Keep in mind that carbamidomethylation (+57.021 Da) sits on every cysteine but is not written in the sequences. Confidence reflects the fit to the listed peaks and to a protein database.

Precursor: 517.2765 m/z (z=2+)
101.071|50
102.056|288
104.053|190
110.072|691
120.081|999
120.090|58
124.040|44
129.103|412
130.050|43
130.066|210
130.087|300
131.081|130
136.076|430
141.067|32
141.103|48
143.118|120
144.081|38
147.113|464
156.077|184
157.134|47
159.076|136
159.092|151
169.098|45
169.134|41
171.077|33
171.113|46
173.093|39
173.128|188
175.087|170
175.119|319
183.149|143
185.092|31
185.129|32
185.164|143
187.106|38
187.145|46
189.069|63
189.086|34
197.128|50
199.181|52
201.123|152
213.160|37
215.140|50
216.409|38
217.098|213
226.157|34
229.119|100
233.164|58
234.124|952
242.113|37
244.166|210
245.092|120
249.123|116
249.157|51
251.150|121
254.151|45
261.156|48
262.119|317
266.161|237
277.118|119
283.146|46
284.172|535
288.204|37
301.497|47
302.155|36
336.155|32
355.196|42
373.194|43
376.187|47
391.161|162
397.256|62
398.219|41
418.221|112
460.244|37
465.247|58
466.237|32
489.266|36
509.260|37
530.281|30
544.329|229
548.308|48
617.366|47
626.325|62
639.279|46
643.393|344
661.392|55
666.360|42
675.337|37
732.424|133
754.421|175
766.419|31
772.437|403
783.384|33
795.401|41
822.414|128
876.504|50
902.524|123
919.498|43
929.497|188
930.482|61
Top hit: NFEVFIHK [firm]
Elemental formula: C50H72N12O12
Theoretical neutral mass: 1032.5393 Da
Share of listed intensity explained: 55%
Cleavages seen: 7 of 7
Precursor neutral mass: 1032.538 Da
Order taken from the database: none
Annotated peaks:
102.056,imm. E
110.072,imm. H
120.081,imm. F
129.103,y_1-H2O
130.087,y_1-NH3
147.113,y_1
201.123,int. EV-CO
229.119,int. EV
234.124,a_2
245.092,b_2-NH3
249.123,int. FE-CO
251.150,int. IH
262.119,b_2
266.161,y_2-H2O
277.118,int. FE
284.172,y_2
376.187,int. FEV
391.161,b_3
397.256,y_3
398.219,int. FIH
544.329,y_4
643.393,y_5
754.421,y_6-H2O
772.437,y_6
919.498,y_7

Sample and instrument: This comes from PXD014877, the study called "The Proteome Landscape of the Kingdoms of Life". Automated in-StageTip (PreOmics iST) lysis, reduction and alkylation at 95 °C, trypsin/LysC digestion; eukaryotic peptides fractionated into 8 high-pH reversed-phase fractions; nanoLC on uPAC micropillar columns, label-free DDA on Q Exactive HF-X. Sample conditions: organism: Gallus gallus; fraction: high-pH fraction 7. Enzyme used for proteolysis: trypsin. Fragmented using HCD.